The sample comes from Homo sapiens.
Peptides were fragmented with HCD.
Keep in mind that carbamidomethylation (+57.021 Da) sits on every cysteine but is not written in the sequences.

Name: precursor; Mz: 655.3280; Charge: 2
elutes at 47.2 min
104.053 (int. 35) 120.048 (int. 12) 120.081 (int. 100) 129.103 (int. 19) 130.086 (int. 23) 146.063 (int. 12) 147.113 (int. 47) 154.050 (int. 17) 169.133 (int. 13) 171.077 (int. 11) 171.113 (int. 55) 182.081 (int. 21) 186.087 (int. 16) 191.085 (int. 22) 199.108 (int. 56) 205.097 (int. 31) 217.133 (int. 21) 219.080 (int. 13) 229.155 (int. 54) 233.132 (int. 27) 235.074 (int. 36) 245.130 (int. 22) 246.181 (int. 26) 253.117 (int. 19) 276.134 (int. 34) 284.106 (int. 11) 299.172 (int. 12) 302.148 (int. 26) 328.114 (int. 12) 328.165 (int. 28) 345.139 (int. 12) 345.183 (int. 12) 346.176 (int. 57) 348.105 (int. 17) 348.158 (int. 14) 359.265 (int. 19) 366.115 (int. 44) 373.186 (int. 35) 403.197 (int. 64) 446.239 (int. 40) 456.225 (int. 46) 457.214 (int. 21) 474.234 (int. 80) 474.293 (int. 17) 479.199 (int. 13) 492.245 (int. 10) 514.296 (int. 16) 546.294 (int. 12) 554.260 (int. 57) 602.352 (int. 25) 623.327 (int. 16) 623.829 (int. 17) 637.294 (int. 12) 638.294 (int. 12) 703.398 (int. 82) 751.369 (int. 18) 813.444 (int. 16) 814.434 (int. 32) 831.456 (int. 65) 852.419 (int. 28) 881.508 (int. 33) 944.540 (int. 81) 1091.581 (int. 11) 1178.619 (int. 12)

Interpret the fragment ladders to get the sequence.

In neutral form, the 2+ precursor at m/z 655.3280 has a mass of 1308.641 Da.

The y series goes from the C-terminus, and its starting value is water plus a proton (19.018):
y1 147.113: +128.095 = K
y2 246.181: +99.068 = V
y3 359.265: +113.084 = L/I
y4 474.293: +115.028 = D
y5 602.352: +128.059 = Q
y6 703.398: +101.046 = T
y7 831.456: +128.058 = Q
y8 944.540: +113.084 = L/I
y9 1091.581: +147.041 = M(+15.99)
y10 1178.619: +87.038 = S
MH+ exceeds the last y ion by 131.03, corresponding to M

We read the b series from the N-terminus, starting from a proton (1.007):
b2 219.080: +218.073 = a gap that could be A + M(+15.99), or M + S
b3 366.115: +147.035 = M(+15.99)
b4 479.199: +113.084 = L/I

The matching sequence is MSM(ox)LQTQDLVK, which has a calculated mass of 1308.642 Da. The masses do not tell L from I, so that choice is not read from the ladders.

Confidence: 95%
Peak assignments:
mz,ion
104.05,imm M
129.10,y1-H2O
130.09,y1-NH3
147.11,y1
191.09,a2
219.08,b2
229.16,y2-NH3
246.18,y2
345.14,internal-TQD
348.11,b3-H2O
348.16,internal-SM(ox)L
359.27,y3
366.12,b3
474.29,y4
479.20,b4
514.30,y9-CH4SO 2+
546.29,y9 2+
602.35,y5
623.33,prec-CH4SO 2+
623.83,prec-CH4SO 2+ iso1
703.40,y6
813.44,y7-H2O
814.43,y7-NH3
831.46,y7
944.54,y8
1091.58,y9
1178.62,y10